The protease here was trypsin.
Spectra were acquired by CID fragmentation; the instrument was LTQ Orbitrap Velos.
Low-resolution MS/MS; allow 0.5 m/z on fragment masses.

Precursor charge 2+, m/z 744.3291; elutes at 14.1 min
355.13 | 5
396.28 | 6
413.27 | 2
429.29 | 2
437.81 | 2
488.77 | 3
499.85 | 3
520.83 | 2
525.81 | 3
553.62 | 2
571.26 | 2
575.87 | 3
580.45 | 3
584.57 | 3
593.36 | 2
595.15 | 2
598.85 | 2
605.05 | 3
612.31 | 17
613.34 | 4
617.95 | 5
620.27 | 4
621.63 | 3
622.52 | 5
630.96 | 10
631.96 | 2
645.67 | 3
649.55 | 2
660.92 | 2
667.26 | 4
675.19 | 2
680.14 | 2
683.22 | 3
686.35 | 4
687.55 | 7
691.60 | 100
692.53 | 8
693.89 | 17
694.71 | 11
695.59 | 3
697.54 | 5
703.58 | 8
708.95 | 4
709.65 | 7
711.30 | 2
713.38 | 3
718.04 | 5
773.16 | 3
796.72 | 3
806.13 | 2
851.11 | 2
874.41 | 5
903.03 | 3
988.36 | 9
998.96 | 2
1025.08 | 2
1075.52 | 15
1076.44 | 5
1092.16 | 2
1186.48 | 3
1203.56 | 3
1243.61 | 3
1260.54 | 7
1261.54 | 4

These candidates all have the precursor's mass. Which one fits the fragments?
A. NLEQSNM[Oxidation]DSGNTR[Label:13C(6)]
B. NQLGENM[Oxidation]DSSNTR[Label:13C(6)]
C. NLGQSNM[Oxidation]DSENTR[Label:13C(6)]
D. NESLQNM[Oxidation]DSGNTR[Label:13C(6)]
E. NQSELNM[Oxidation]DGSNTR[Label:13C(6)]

Choice C, NLGQSNM[Oxidation]DSENTR[Label:13C(6)].

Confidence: confident
Marked peaks: 612.31 y5, 874.41 y7, 988.36 y8, 1075.52 y9, 1203.56 y10, 1260.54 y11, 630.96 y11^2, 413.27 b4, 1186.48 y10-17, 1243.61 y11-17, 613.34 y5 M+1, 1076.44 y9 M+1, 1261.54 y11 M+1